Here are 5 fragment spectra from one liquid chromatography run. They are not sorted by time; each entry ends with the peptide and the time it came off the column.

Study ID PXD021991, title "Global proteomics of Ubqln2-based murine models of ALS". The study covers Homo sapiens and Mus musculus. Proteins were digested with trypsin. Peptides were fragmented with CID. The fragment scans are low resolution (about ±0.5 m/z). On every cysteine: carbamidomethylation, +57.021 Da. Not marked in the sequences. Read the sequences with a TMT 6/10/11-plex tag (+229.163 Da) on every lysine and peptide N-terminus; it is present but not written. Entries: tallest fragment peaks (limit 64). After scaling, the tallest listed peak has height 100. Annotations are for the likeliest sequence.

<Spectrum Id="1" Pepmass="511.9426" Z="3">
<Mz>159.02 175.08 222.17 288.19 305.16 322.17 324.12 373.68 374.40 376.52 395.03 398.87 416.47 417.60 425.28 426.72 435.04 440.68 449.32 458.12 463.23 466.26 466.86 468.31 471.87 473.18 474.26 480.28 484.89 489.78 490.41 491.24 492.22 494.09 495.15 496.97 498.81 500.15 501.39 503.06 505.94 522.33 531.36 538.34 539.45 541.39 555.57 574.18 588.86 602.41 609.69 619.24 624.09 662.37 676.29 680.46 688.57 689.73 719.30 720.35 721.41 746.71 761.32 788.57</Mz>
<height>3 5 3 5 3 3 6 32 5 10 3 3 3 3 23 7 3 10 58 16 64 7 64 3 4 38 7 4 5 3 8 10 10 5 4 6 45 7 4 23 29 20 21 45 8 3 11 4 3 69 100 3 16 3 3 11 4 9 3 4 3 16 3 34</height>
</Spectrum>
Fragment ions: {"175.08": "y1", "288.19": "y2", "373.68": "y6(2+)", "425.28": "y3", "463.23": "b5(2+)", "466.86": "y7(2+)", "473.18": "b2", "474.26": "b2 isotope", "498.81": "b6(2+)", "522.33": "y8-H2O(2+)", "531.36": "y8(2+)", "538.34": "y4", "539.45": "y4 isotope", "555.57": "b7(2+)", "588.86": "y9(2+)", "602.41": "b3", "609.69": "y5", "624.09": "b8(2+)", "680.46": "b9(2+)", "746.71": "y6", "788.57": "b4"}
Match: QDEWHALHLR
Confidence: very high, 99%
tR = 38.7 min

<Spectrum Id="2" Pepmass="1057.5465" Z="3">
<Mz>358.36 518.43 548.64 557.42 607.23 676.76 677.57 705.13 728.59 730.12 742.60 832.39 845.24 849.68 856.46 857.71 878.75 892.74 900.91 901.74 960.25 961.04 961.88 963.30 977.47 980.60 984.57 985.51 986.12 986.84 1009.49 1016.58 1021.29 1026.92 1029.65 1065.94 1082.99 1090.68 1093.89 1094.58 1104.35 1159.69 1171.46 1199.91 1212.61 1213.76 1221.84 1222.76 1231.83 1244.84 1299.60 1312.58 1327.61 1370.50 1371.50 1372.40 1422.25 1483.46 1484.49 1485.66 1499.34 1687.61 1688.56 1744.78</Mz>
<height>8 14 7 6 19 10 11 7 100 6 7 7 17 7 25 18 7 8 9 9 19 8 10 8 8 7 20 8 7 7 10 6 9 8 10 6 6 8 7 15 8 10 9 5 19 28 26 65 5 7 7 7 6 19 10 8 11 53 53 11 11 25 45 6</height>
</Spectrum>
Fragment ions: {"358.36": "b1", "518.43": "y4", "728.59": "y6", "856.46": "y7", "900.91": "y15(2+)", "984.57": "y8", "1029.65": "y18(2+)", "1212.61": "b9", "1299.60": "b10", "1370.50": "b11", "1371.50": "b11 isotope", "1483.46": "b12", "1484.49": "b12 isotope", "1687.61": "y14"}
Match: QPSISDQQVSALPYSDQIQQPLTNQR
Confidence: very high, 99%
tR = 94.1 min

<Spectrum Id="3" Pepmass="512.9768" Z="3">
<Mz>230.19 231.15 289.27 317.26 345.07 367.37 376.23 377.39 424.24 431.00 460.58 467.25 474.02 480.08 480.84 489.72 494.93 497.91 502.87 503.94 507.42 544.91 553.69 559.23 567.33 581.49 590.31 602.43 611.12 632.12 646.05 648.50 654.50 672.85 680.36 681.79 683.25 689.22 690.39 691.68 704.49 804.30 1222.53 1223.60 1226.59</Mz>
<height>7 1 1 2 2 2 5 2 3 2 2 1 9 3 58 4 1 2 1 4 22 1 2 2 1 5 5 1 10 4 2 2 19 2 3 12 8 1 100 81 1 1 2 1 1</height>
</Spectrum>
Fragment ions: {"367.37": "y2(2+)", "376.23": "y1", "377.39": "y1 isotope", "424.24": "y3(2+)", "480.84": "y4-H2O(2+)", "489.72": "y4(2+)", "507.42": "p-H2O(3+)", "581.49": "b6(2+)", "611.12": "y6(2+)", "690.39": "b4"}
Match: SNQMNKK
Confidence: very high, 99%
tR = 8.8 min

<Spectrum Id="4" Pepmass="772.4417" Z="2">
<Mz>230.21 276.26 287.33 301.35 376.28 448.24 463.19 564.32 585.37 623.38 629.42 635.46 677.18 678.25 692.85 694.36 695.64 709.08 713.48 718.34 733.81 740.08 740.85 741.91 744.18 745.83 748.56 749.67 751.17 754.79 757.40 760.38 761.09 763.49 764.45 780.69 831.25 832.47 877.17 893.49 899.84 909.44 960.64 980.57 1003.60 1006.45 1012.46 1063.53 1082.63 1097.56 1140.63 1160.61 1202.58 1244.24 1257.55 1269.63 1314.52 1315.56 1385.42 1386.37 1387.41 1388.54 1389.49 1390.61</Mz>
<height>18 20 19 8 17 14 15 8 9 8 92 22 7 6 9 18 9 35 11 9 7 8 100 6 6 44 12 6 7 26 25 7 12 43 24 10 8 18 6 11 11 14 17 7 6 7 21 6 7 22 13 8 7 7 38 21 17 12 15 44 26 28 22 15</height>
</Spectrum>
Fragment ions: {"287.33": "b1", "376.28": "y1", "463.19": "y2 or b3-H2O", "564.32": "y3", "623.38": "a5", "629.42": "y10(2+)", "635.46": "y4", "763.49": "p-H2O(2+)", "780.69": "b6", "893.49": "y6", "909.44": "b7", "980.57": "b8", "1006.45": "y7", "1140.63": "a10", "1160.61": "y9", "1257.55": "y10"}
Match: GPPGLEEATSK
Confidence: very high, 99%
tR = 43.3 min

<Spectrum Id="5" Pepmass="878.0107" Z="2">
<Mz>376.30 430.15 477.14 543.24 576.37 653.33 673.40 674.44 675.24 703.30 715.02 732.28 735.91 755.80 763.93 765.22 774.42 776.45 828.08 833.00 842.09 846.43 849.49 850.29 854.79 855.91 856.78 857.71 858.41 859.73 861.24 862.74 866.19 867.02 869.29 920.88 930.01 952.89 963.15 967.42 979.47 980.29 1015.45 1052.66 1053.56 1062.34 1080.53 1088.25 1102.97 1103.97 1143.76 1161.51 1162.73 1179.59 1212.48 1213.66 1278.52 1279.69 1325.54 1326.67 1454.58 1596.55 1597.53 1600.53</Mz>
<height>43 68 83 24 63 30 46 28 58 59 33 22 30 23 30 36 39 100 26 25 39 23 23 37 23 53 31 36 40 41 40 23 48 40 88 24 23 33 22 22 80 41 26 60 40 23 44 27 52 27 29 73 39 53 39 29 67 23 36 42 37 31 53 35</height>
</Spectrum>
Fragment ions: {"376.30": "y1", "430.15": "b2", "477.14": "y2", "543.24": "b3", "576.37": "y3", "703.30": "b4", "776.45": "y5", "869.29": "p-H2O(2+)", "979.47": "b6", "980.29": "b6 isotope", "1052.66": "y7", "1053.56": "y7 isotope", "1080.53": "b7", "1161.51": "b8-H2O", "1179.59": "b8", "1212.48": "y8", "1213.66": "y8 isotope", "1278.52": "b9", "1279.69": "b9 isotope", "1325.54": "y9", "1454.58": "y10"}
Match: AELCYLTVVTK
Confidence: very high, 99%
tR = 110.2 min